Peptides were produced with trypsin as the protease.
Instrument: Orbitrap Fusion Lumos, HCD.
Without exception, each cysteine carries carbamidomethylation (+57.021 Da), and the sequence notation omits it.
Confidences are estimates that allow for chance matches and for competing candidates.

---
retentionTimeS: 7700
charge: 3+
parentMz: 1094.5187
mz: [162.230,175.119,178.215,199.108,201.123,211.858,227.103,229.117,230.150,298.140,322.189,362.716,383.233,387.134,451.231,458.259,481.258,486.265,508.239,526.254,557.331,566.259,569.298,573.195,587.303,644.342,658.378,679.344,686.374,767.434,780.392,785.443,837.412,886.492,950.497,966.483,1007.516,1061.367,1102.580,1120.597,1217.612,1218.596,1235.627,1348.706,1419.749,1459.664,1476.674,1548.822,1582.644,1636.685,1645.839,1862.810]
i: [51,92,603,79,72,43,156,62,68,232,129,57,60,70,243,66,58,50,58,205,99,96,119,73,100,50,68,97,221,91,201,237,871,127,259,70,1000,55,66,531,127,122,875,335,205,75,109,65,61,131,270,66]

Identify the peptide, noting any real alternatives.
EVTKEVVTSEDGSDCPEAIDLGIGTLDEFR - 99%

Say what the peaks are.
* 1007.52 = y9+
* 1235.63 = y11+
* 837.41 = y7+
* 1120.60 = y10+
* 1348.71 = y12+
* 1645.84 = y15+
* 950.50 = y8+
* 451.23 = y3+
* 785.44 = b7+
* 298.14 = internal PEA
* 686.37 = b6+
* 526.25 = internal PEAID
* 1419.75 = y13+
* 780.39 = y6+
* 227.10 = internal PE
* 1636.69 = b15+
* 322.19 = y2+
* 886.49 = b8+
* 1218.60 = y11-NH3+
* 569.30 = b5-H2O+
* 1476.67 = b14+
* 587.30 = b5+
* 679.34 = y5+
* 566.26 = y4+
* 175.12 = y1+
* 767.43 = b7-H2O+
* 199.11 = internal PE-CO
* 1459.66 = b14-NH3+
* 201.12 = a2+
* 387.13 = internal CPE
* 658.38 = a6+
* 230.15 = internal TK
* 1862.81 = b17+
* 1102.58 = b10+
* 458.26 = b4+
* 229.12 = b2+

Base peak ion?
Ion y9+ is the peak at m/z 1007.516: the last 9 residues (GIGTLDEFR), charge 1+.

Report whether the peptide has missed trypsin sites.
It contains 1, located after K4.

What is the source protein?
Fibrinogen alpha chain (EGK_16176, G7MS63), residues 461 to 490 (other genes whose proteins hold it: 2).